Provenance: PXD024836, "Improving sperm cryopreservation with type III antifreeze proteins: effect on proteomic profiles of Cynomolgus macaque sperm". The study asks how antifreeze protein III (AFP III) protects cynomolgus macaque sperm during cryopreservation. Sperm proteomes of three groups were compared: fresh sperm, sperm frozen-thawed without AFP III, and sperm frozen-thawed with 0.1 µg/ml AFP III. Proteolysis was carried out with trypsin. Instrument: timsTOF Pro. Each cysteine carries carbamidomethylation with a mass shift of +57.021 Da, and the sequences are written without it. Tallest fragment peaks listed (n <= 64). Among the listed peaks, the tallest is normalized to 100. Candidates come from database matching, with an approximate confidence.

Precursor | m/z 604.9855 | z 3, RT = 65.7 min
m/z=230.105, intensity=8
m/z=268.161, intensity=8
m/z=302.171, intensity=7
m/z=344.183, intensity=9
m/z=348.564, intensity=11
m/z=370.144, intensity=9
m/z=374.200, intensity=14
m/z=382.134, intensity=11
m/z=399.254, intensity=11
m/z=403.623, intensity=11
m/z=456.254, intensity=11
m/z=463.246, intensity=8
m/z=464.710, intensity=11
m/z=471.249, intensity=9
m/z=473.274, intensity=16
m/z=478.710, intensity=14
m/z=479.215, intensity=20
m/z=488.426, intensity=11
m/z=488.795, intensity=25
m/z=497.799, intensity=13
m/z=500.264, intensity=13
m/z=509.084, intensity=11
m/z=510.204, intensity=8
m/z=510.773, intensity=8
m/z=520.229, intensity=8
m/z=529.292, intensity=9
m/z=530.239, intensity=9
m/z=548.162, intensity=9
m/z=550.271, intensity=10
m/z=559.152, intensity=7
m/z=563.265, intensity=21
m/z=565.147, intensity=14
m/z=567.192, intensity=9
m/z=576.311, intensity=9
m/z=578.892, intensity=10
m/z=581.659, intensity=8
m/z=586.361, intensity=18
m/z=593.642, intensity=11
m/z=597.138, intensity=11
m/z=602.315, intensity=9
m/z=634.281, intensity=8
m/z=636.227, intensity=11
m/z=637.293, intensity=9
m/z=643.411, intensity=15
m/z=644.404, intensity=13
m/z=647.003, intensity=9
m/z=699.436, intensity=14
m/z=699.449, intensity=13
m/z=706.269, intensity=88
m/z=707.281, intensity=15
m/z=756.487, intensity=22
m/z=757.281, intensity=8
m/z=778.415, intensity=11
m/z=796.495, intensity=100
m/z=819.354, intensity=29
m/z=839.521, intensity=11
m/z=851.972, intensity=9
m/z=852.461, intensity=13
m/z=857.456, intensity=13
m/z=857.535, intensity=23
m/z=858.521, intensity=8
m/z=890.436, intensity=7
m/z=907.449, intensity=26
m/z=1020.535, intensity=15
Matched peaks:
- b(6), 706.269
- b(7), 819.354
- y(8)-H2O++, 488.795
- y(7), 857.535
- y(6), 756.487
- y(5), 643.411
- b(8)++, 478.710
- y(8)++, 497.799
- y(7)-H2O, 839.521
- b(9)-H2O++, 520.229
Interpretation: DRFDGDIHTLELLLR - 90%
Mods: none | Explained intensity: 26% | Bonds covered: 5 of 14 | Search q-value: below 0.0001 | Order not shown by the fragments: D1-D6, E11-R15